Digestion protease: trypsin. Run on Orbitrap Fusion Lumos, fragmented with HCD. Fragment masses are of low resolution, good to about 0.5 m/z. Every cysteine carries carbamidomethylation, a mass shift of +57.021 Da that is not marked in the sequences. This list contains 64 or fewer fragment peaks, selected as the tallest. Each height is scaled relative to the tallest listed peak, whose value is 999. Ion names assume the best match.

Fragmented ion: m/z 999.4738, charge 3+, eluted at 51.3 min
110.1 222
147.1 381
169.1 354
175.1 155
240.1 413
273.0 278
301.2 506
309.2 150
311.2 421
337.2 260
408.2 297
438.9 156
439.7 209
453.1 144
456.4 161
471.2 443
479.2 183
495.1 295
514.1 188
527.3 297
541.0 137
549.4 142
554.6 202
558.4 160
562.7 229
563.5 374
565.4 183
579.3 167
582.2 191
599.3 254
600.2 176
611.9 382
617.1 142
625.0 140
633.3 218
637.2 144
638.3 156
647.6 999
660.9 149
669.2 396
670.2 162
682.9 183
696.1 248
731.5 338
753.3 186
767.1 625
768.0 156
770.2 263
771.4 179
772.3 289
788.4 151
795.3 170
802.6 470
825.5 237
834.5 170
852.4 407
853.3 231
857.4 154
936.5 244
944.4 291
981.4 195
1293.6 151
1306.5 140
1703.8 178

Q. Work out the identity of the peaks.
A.
  147.1 y1+ +K
  408.2 y4+ +SSS
  495.1 y5+ +S
  582.2 y6+ +S
  669.2 y7+ +S
  770.2 y8+ +T
  857.4 y9+ +S
  944.4 y10+ +S
  1306.5 y14+
  1703.8 y19+
  852.4 y19++
  936.5 y21++ +PA
  301.2 b2+ +HY
  471.2 b4+ +GI
  599.3 b5+ +K
  825.5 b7+ +PE
  563.5 b11++
  611.9 b12++ +P
  1293.6 b13+ +A
  647.6 b13++
  731.5 b15++ +PA
  767.1 b16++ +A
  802.6 b17++ +A
  753.3 y8-NH3+
  453.1 b4-H2O+
  273.0 a2+
  696.1 b14++ or b6+
  110.1 immonium H
  670.2 y7+ M+1

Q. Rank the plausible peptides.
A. HYGIKPETGAAPAPAAASTSSSSSTSSSSSSK
Reliability: 0.99
Not ruled out: -